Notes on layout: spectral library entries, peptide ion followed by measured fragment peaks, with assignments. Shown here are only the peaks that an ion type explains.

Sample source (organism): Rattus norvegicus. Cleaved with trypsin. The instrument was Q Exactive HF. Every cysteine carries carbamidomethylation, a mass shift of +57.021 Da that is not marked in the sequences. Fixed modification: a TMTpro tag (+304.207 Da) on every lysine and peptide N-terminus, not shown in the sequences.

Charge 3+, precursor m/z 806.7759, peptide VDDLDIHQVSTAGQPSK
110.071 62 = immonium H
251.150 5 = internal-IH
266.125 10 = internal-HQ
305.214 6 = tag ion
365.193 3 = internal-HQV
379.209 6 = internal-IHQ
404.282 6 = b1
451.320 17 = y1
478.279 4 = internal-IHQV
519.310 6 = b2
538.352 8 = y2
634.336 14 = b3
635.405 100 = y3
745.454 3 = y4-H2O
746.438 5 = y4-NH3
747.423 6 = b4
763.463 4 = y4
803.458 3 = y5-NH3
820.484 27 = y5
862.447 94 = b5
891.522 15 = y6
947.538 5 = a6
975.532 74 = b6
992.569 10 = y7
1079.601 24 = y8
1084.599 12 = a7
1094.580 4 = b7-H2O
1112.590 52 = b7
1178.670 12 = y9
1212.652 11 = a8
1222.635 4 = b8-H2O
1240.649 77 = b8
1289.701 3 = y10-NH3
1306.730 4 = y10
1311.723 5 = a9
1321.703 4 = b9-H2O
1339.718 32 = b9
1408.738 14 = b10-H2O
1426.750 11 = b10
1443.786 4 = y11
1509.786 11 = b11-H2O
1580.823 7 = b12-H2O
1655.855 7 = b13
1783.911 7 = b14
P(correct): 99%

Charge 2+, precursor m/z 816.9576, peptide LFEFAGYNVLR
120.081 4 = immonium F
136.076 8 = immonium Y
158.092 2 = y1-NH3
175.119 12 = y1
271.176 3 = y2-NH3
288.203 2 = y2
305.214 6 = tag ion
335.135 1 = internal-GYN
387.271 1 = y3
390.303 6 = a1
418.298 12 = b1
484.288 2 = y4-NH3
565.367 4 = b2
666.415 1 = a3
694.409 9 = b3
721.399 4 = y6
792.436 5 = y7
813.479 1 = a4
841.479 7 = b4
912.514 6 = b5
939.504 15 = y8
969.536 13 = b6
1068.548 8 = y9
1104.605 1 = a7
1132.600 3 = b7
1215.615 23 = y10
1246.643 5 = b8
1345.711 2 = b9
1632.906 100 = parent
P(correct): 99%

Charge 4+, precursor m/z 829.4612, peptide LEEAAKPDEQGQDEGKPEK
305.214 27 = tag ion
390.304 6 = a1
418.298 18 = b1
451.320 20 = y1
547.341 13 = b2
676.382 12 = b3
677.416 100 = y3
747.421 21 = b4
818.458 26 = b5
1166.738 18 = y5
1222.765 12 = a6
1250.760 64 = b6
1295.780 25 = y6
1410.809 11 = y7
1462.840 34 = b8
1591.883 11 = b9
1595.889 15 = y9
1719.940 9 = b10
1852.988 16 = y11
2020.047 17 = b13
2065.069 36 = y13
2149.088 5 = b14
2497.378 6 = y14
P(correct): 99%

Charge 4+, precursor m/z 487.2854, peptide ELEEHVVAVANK
110.071 35 = immonium H
186.087 1 = internal-AN
267.109 1 = internal-EH
305.214 12 = tag ion
434.257 2 = b1
451.320 21 = y1
547.340 2 = b2
548.337 9 = y2-NH3
565.362 16 = y2
619.373 5 = y3-NH3
636.401 5 = y3
676.384 7 = b3
777.431 2 = a4
805.426 44 = b4
914.490 16 = a5
924.475 3 = b5-H2O
942.485 100 = b5
1013.558 7 = a6
1023.541 2 = b6-H2O
1041.553 54 = b6
1112.627 4 = a7
1140.621 37 = b7
1211.658 33 = b8
1310.727 2 = b9
P(correct): 99%

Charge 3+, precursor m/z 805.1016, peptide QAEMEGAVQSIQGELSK
169.061 2 = internal-EG-H2O
173.128 4 = internal-SI-CO
186.087 3 = internal-QG
187.071 2 = internal-EG
198.087 8 = internal-QS-H2O
201.123 2 = internal-SI
216.098 4 = internal-QS
228.134 5 = internal-VQ
242.150 2 = internal-IQ
261.090 3 = internal-EM
297.156 7 = internal-VQS-H2O
299.171 2 = internal-AVQ
305.214 3 = tag ion
311.171 3 = internal-QSI-H2O
315.130 5 = internal-QGE
315.166 2 = internal-VQS
318.112 5 = internal-MEG
329.182 3 = internal-QSI
433.272 6 = b1
451.320 25 = y1
504.310 6 = b2
538.352 48 = y2
633.352 31 = b3
651.436 26 = y3
746.382 3 = b4-H2O
764.393 25 = b4
780.478 10 = y4
819.490 3 = y5-H2O
837.499 46 = y5
865.439 2 = a5
875.424 4 = b5-H2O
893.435 31 = b5
932.445 4 = b6-H2O
947.547 8 = y6-H2O
948.531 13 = y6-NH3
950.457 62 = b6
965.558 23 = y6
993.498 8 = a7
1003.482 4 = b7-H2O
1021.494 100 = b7
1078.642 5 = y7
1092.568 4 = a8
1102.550 3 = b8-H2O
1120.562 57 = b8
1165.675 7 = y8
1220.627 3 = a9
1248.621 12 = b9
1276.712 2 = y9-NH3
1293.734 3 = y9
1317.642 21 = b10-H2O
1335.653 14 = b10
1430.725 6 = b11-H2O
1448.730 2 = b11
1633.815 5 = b13
P(correct): 99%

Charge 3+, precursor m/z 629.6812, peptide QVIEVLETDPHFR
110.071 5 = immonium H
120.081 2 = immonium F
175.119 6 = y1
185.165 2 = internal-VI-CO
201.123 2 = internal-EV-CO
207.124 1 = internal-PH-CO
213.160 2 = internal-VI
215.139 3 = internal-IE-CO
229.118 1 = internal-EV
235.119 6 = internal-PH
243.134 6 = internal-IE
305.214 2 = tag ion
322.187 4 = y2
342.202 2 = internal-VIE
405.278 2 = a1
433.273 29 = b1
442.220 1 = y3-NH3
459.246 3 = y3
504.346 5 = a2
532.341 57 = b2
539.272 8 = y4-NH3
556.298 100 = y4
617.430 4 = a3
645.425 32 = b3
671.326 4 = y5
746.473 4 = a4
772.373 13 = y6
774.467 73 = b4
845.540 2 = a5
873.535 23 = b5
883.402 6 = y7-H2O
901.415 25 = y7
986.620 2 = b6
997.476 2 = y8-NH3
1014.500 22 = y8
1113.568 8 = y9
1224.600 2 = y10-H2O
1242.611 8 = y10
P(correct): 99%